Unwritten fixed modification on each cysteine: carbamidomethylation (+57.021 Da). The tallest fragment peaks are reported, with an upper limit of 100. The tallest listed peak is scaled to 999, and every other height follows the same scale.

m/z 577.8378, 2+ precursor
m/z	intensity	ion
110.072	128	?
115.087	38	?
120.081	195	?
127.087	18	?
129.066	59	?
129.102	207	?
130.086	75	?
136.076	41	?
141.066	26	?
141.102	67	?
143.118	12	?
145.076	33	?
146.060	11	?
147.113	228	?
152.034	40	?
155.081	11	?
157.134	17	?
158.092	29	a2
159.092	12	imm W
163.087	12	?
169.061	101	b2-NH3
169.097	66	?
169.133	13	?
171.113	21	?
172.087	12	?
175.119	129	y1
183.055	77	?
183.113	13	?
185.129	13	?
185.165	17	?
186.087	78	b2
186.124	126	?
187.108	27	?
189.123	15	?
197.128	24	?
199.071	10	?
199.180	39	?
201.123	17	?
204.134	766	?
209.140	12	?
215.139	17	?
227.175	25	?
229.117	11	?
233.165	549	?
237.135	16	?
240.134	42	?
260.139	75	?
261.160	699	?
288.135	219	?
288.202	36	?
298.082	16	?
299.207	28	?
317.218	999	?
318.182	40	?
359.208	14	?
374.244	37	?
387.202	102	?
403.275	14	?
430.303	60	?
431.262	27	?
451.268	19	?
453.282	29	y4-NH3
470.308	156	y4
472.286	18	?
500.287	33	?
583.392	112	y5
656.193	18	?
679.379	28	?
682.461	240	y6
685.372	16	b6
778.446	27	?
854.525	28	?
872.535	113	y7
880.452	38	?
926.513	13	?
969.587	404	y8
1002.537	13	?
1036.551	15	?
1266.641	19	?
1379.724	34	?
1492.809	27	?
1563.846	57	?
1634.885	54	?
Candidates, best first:
1. GQPW(kyn)VLPVVR, probable
Mods: oxidation to kynurenine on W4 | Calculated mass: 1153.6608 Da | Precursor error: +0.2 ppm | Backbone bonds with an ion: 6 of 9 | Observed mass: 1153.661 Da

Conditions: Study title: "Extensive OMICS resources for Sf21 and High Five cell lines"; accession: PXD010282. Species in the dataset: Spodoptera frugiperda and Trichoplusia ni. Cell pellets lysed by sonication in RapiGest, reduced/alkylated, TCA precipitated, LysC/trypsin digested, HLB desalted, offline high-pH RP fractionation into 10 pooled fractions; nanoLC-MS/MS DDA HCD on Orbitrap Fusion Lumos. Sample details: strain: Sf21; material: cells; extract: tryptic peptides, high pH reversed-phase prefractionated; method: MaxQuant Andromeda peak list, HCD FTMS. Proteolysis was carried out with trypsin. These are deconvoluted peaks, so an ion of higher charge, the precursor included, can appear at its 1+ m/z.